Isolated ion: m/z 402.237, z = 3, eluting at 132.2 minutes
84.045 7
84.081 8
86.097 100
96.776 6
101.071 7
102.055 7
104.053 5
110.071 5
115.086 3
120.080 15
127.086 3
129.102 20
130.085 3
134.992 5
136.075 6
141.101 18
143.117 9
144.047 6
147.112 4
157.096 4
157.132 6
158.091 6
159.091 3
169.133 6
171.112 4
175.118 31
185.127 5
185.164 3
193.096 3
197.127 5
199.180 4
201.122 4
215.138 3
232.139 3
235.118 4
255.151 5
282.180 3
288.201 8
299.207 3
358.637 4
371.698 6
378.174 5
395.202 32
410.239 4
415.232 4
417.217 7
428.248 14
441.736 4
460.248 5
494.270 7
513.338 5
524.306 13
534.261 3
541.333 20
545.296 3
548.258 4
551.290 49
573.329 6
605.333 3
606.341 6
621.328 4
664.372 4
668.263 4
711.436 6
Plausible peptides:
#1 [+57.0215]-KLEIIGVGYR (0.35)
#2 K[+57.0215]LEIIGVGYR (0.05)
#3 other (0.60)
Neutral mass: 1203.689 Da
Marked peaks (best match):
84.045 7 Imm-E-H2O
84.081 8 Imm-K-NH3
86.097 100 Imm-L/I
96.776 6 ?
101.071 7 ?
102.055 7 Imm-E
104.053 5 ?
110.071 5 ?
115.086 3 ?
120.080 15 ?
127.086 3 ?
129.102 20 int(GV-CO)
130.085 3 ?
134.992 5 ?
136.075 6 Imm-Y
141.101 18 b2-H2O++
143.117 9 int(IG-CO)
144.047 6 ?
147.112 4 ?
157.096 4 int(GV)
157.132 6 ?
158.091 6 y1-NH3
159.091 3 ?
169.133 6 ?
171.112 4 int(IG)
175.118 31 y1
185.127 5 ?
185.164 3 ?
193.096 3 ?
197.127 5 ?
199.180 4 ?
201.122 4 ?
215.138 3 ?
232.139 3 ?
235.118 4 ?
255.151 5 ?
282.180 3 b2-NH3
288.201 8 ?
299.207 3 b2
358.637 4 ?
371.698 6 ?
378.174 5 y3-NH3
395.202 32 y3
410.239 4 b3-H2O
415.232 4 ?
417.217 7 ?
428.248 14 b3
441.736 4 ?
460.248 5 ?
494.270 7 y4
513.338 5 a4
524.306 13 b4-NH3
534.261 3 y5-NH3
541.333 20 b4
545.296 3 ?
548.258 4 ?
551.290 49 y5
573.329 6 ?
605.333 3 ?
606.341 6 ?
621.328 4 ?
664.372 4 y6
668.263 4 ?
711.436 6 b6

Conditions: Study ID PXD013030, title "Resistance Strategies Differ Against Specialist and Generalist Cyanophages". Recorded for this sample: organism: Synechococcus; treatment: cyanophage infection. Proteins were proteolysed with trypsin. The measurements used Q Exactive as the mass spectrometer and HCD for fragmentation.